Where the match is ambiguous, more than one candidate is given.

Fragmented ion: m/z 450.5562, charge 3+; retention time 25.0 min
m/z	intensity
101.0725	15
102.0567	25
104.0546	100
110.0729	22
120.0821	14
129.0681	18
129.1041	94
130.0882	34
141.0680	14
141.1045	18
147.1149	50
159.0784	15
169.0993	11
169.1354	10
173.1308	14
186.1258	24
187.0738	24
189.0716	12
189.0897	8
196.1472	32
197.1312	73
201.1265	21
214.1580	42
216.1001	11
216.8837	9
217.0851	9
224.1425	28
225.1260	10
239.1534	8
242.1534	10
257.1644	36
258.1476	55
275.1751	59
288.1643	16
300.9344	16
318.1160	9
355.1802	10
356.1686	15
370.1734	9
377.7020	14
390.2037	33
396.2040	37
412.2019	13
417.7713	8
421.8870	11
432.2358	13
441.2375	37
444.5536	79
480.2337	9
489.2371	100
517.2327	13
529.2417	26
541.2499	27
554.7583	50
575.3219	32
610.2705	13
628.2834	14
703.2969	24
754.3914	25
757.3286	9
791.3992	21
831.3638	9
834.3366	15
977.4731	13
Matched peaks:
y1 +K: 147.1149
y2 +Q: 275.1751
y3 +N[Deamidated]: 390.2037
y5 +GK: 575.3219
y5²⁺: 288.1643
y7 +SE: 791.3992
y7²⁺: 396.2040
y9 +GE: 977.4731
y9²⁺: 489.2371
y10²⁺ +M: 554.7583
y10³⁺: 370.1734
b2 +QL: 242.1534
y1-H2O: 129.1041
y1-NH3: 130.0882
y2-H2O: 257.1644
y2-NH3: 258.1476
y9-H2O²⁺: 480.2337
b2-H2O: 224.1425
b2-NH3: 225.1260
b3-NH3: 356.1686
b5-H2O: 541.2499
b6-H2O: 628.2834
b7-H2O: 757.3286
b10-H2O²⁺: 529.2417
a1: 101.0725
a2: 214.1580
p-H2O³⁺: 444.5536
int(GE-CO): 159.0784
int(GK): 186.1258
int(GE): 187.0738
int(MG): 189.0716
int(ES-CO): 189.0897
int(ES): 217.0851
int(MGE): 318.1160
imm(E): 102.0567
imm(M): 104.0546
ID: QLMGESEGKN[Deamidated]QK 0.99
Formula: C54H92N16O22S
Calculated monoisotopic mass: 1348.6293 Da
Precursor mass error: +12.9 ppm
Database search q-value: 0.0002
Precursor neutral mass: 1348.647 Da
Residues whose order the peaks leave open: Q1-L2, G4-E5, S6-E7, G8-K9

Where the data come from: Conditions of this sample: material: bacterial cells; medium: meat simulation medium; time: exponential growth phase. Digested with trypsin. Instrument: Q Exactive HF-X (fragmentation by HCD).